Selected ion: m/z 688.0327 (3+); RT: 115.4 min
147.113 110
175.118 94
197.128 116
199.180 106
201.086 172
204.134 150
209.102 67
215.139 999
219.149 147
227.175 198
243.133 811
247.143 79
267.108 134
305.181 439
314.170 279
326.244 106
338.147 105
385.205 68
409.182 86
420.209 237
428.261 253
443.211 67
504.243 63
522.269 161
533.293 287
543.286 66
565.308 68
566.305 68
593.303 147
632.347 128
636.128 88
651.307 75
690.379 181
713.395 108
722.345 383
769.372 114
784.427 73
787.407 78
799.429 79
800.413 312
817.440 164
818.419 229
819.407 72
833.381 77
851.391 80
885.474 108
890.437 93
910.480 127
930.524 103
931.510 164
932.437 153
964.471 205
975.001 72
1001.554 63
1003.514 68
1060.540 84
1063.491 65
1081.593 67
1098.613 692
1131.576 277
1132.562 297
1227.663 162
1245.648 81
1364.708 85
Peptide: LEAELAAHEPAIQGVLDTGK
Certainty: 99%
Could also be: none found
Modified residues: none; Precursor mass error: +1.0 ppm; Intensity explained: 60%; Backbone bonds with an ion: 15 of 19; Protein's organism: Mus musculus; Stretches of unproven order: L5-A7, Q13-V15
Annotation:
147.11: y1
201.09: EA internal
204.13: y2
209.10: AH internal
215.14: a2
243.13: b2
267.11: HE internal
305.18: y3
314.17: b3
338.15: AHE internal
385.21: AELA internal
409.18: AAHE internal
420.21: y4
443.21: b4
533.29: y5
799.43: y8-H2O
800.41: y8-NH3
817.44: y8
910.48: y18^2
930.52: y9
964.47: b9
975.00: y19^2
1001.55: y10
1081.59: y11-NH3
1098.61: y11
1132.56: b11
1227.66: y12
1245.65: b12
1364.71: y13

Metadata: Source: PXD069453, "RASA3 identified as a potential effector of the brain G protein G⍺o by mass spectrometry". Origin (species): Mus musculus. Recorded for this sample: material: whole brain lysate immunoprecipitate; treatment: anti-Gαo IP, GDP; dose: 100 µM nucleotide; extract: gel plug in-gel tryptic digest. The digestion used trypsin. These spectra were measured on Q Exactive Plus.